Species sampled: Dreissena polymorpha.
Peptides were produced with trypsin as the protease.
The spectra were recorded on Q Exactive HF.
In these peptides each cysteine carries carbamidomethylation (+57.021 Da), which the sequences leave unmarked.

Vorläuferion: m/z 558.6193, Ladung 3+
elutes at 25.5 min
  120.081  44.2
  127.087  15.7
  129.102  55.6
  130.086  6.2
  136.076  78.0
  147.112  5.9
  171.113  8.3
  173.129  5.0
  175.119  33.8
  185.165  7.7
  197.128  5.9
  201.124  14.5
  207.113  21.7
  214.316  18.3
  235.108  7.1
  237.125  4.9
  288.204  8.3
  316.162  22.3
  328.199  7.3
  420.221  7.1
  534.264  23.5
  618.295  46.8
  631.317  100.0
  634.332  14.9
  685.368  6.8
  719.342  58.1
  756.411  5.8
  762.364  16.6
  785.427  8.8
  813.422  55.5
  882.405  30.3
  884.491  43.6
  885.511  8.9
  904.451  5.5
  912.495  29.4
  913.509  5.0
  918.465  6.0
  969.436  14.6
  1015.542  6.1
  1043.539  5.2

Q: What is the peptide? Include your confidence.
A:
  IRETQGAGVMPNGTSR (confidence 99%)

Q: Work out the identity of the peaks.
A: 175.12: y1, 420.22: y4, 534.26: y5, 631.32: y6, 316.16: y6^2, 762.36: y7, 685.37: b6, 756.41: b7, 813.42: b8, 912.50: b9, 1043.54: b10, 127.09: b2-NH3^2, 785.43: a8, 884.49: a9, 1015.54: a10

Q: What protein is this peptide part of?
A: S-(hydroxymethyl)glutathione dehydrogenase (DPMN_032745, A0A9D4M778), residues 116 to 131.

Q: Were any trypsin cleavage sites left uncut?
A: The enzyme failed to cut after R2, giving a count of 1.

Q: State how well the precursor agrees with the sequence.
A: +2.7 ppm, based on a calculated m/z of 558.6178.